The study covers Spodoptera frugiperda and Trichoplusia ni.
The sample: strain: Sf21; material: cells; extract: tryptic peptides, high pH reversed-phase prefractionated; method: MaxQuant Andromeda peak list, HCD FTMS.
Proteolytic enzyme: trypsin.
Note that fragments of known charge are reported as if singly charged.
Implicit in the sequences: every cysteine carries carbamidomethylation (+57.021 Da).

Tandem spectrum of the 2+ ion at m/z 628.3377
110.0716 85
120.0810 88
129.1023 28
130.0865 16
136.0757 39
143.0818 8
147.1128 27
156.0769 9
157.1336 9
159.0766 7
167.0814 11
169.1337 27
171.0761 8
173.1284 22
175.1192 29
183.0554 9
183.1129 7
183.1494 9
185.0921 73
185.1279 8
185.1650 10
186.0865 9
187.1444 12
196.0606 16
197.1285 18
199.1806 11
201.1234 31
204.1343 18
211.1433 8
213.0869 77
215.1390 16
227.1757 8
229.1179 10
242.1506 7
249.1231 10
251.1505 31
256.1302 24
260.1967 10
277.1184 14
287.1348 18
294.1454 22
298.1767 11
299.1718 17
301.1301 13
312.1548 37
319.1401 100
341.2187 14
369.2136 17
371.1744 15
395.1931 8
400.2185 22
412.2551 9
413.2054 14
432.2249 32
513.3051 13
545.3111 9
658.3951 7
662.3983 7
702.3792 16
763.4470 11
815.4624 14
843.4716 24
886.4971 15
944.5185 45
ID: DPVTGQLILHY
Match confidence: confident
PTMs: none
Molecular formula: C58H90N14O17
Error: +0.0 ppm
Share of listed intensity explained: 61%
Backbone bonds with an ion: 7 of 10
Observed mass: 1254.661 Da
Termini: one end was not made by the enzyme
Residues the ladder does not order: D1-P2, G5-Q6, H10-Y11
Matched peaks: 110.0716 [imm(H)] | 136.0757 [imm(Y)] | 159.0766 [internal TG] | 169.1337 [internal PV-CO] | 173.1284 [internal VT-CO] | 183.1129 [internal VT-H2O] | 185.0921 [a2] | 186.0865 [internal GQ] | 197.1285 [internal PV] | 199.1806 [internal LI-CO] | 201.1234 [internal VT] | 213.0869 [b2] | 227.1757 [internal LI] | 242.1506 [internal QL] | 251.1505 [internal LH] | 287.1348 [internal TGQ] | 294.1454 [b3-H2O] | 298.1767 [internal PVT] | 299.1718 [internal GQL] | 301.1301 [y2-H2O] | 312.1548 [b3] | 319.1401 [y2] | 395.1931 [b4-H2O] | 400.2185 [internal TGQL] | 412.2551 [internal GQLI] | 413.2054 [b4] | 432.2249 [y3] | 545.3111 [y4] | 658.3951 [y5] | 843.4716 [y7] | 944.5185 [y8]